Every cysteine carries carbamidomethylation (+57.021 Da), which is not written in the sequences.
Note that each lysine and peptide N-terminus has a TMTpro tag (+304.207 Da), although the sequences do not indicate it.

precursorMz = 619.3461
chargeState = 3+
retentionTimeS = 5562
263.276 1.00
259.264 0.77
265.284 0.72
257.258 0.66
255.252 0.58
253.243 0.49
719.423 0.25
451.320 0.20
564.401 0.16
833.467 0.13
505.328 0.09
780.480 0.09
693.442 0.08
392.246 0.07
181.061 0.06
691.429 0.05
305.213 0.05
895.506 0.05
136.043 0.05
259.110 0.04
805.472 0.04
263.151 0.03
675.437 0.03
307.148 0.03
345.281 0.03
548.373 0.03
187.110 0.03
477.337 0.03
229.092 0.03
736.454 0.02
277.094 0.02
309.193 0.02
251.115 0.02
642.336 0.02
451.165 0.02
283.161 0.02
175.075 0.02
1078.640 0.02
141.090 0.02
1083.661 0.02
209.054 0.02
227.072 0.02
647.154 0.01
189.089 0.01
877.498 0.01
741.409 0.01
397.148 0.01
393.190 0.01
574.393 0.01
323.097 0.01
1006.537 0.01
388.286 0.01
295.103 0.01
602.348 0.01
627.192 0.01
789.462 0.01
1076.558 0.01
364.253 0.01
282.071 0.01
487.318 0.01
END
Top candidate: SLDVNQDSELK
Confidence: confident, 99%
Modifications: only the fixed ones | Intensity explained: 22% | Bond coverage: 9 of 10 | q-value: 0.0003 | Order not shown by the fragments: D3-V4
Annotation:
y1	451.32
y2	564.40
y3	693.44
y4	780.48
y5	895.51
b1	392.25
b2	505.33
b4	719.42
b5	833.47
b7	1076.56
y3-H2O	675.44
y5-H2O	877.50
y6-NH3	1006.54
b2-H2O	487.32
b3-H2O	602.35
a1	364.25
a2	477.34
a4	691.43
a5	805.47
cleaved tag	305.21

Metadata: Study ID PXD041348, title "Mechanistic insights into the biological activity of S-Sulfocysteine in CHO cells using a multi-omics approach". Source species: Cricetulus griseus. Conditions of this sample: run type: fraction series; strain: CHO-K1 GS; material: cells; extract: tryptic peptides, high pH reversed-phase fraction; fraction: fraction 2. Proteins were subjected to digestion with trypsin. Measured on timsTOF Pro.